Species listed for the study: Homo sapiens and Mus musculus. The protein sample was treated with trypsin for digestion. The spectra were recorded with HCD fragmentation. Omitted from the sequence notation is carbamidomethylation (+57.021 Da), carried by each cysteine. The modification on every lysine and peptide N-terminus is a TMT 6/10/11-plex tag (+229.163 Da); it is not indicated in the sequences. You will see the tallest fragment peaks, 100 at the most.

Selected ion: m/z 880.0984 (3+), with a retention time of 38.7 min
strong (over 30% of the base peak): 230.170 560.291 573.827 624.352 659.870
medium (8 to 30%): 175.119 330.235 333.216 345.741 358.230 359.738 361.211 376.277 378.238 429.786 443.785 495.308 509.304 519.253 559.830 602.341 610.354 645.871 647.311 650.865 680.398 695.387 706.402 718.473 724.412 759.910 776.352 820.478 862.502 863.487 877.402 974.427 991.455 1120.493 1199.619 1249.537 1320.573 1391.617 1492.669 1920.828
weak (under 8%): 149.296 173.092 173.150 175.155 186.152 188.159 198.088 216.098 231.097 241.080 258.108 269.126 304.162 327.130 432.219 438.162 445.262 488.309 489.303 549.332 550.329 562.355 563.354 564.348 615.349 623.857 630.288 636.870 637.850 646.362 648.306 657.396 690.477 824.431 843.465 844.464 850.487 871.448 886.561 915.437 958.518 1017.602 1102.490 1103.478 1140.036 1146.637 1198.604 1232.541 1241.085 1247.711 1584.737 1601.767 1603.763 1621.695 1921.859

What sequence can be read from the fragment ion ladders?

Precursor neutral mass is 2637.273 Da (m/z 880.0984, charge state 3+).

y series, C-terminal residue first, counted from water plus a proton (19.018):
y1 175.119: +156.101 = R
y2 304.162: +129.043 = E
y3 432.219: +128.057 = Q
y4 519.253: +87.034 = S
y5 647.311: +128.058 = Q
y6 776.352: +129.041 = E
y7 877.402: +101.050 = T
y8 991.455: +114.053 = N
y9 1120.493: +129.038 = E
y10 1249.537: +129.044 = E
y11 1320.573: +71.036 = A
y12 1391.617: +71.044 = A
y13 1492.669: +101.052 = T
y14 1621.695: +129.026 = E
y 1920.828: +299.133 = an open gap
What remains between the final y ion and the whole peptide (MH+)? 717.45 = a gap, perhaps K(+229.16) + M, after taking off the terminal +229.16

The b-ion series, read from the N-terminus, with a start of 1.007 (one proton):
b1 361.211: +360.204 = M with the terminal +229.16
b2 718.473: +357.262 = K(+229.16)
b4 886.561: +168.088 = a gap, perhaps A + P
b5 1017.602: +131.041 = M
b6 1146.637: +129.035 = E

What the steps support is MK<168.088>METAAEENTEQSQER; they leave the rest open.

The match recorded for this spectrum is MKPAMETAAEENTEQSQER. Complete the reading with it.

168.088 Da is PA, whose residues add up to 168.090.
Whole peptide: calculated 2637.278 Da, measured 2637.273.

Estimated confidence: very high, 99%
Marked peaks:
175.119 y1
304.162 y2
432.219 y3
519.253 y4
647.311 y5
776.352 y6
877.402 y7
991.455 y8
1120.493 y9
1249.537 y10
1320.573 y11
1391.617 y12
1492.669 y13
1621.695 y14
1920.828 y17
361.211 b1
718.473 b2
359.738 b2²⁺
886.561 b4
443.785 b4²⁺
1017.602 b5
509.304 b5²⁺
1146.637 b6
573.827 b6²⁺
624.352 b7²⁺
659.870 b8²⁺
695.387 b9²⁺
759.910 b10²⁺
824.431 b11²⁺
630.288 y5-NH3
974.427 y8-NH3
1102.490 y9-H2O
1103.478 y9-NH3
615.349 b7-H2O²⁺
650.865 b8-H2O²⁺
333.216 a1
690.477 a2
173.092 int(TA)
198.088 int(NT-H2O)
216.098 int(NT)
231.097 int(ET)
258.108 int(EQ)
657.396 int(KPAM)
230.170 intact tag